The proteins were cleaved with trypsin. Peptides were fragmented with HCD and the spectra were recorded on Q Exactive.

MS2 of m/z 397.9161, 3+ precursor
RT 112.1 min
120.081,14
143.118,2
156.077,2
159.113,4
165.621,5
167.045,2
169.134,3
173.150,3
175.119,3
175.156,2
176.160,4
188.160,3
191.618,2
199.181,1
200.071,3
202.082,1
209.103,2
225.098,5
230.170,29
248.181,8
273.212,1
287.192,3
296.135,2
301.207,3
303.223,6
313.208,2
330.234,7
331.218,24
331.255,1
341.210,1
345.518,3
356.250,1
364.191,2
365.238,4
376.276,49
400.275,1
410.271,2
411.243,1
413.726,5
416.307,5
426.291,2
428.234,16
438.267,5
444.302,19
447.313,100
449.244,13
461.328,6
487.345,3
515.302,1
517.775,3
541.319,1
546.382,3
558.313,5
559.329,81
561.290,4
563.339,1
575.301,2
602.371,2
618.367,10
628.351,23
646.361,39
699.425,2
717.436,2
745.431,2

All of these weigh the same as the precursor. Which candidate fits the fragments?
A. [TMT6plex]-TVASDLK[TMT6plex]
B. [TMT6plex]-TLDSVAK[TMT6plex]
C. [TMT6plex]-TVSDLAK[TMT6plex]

B
Totals of matched b and y ions: 2 for A, 8 for B and 4 for C.

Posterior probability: 99%
Fragment assignments: 230.170: tag ion, 303.223: a(1), 331.218: b(1), 376.276: y(1), 416.307: a(2), 426.291: b(2)-H2O, 444.302: b(2), 447.313: y(2), 541.319: b(3)-H2O, 546.382: y(3), 559.329: b(3), 618.367: a(4), 628.351: b(4)-H2O, 646.361: b(4), 717.436: a(5), 745.431: b(5)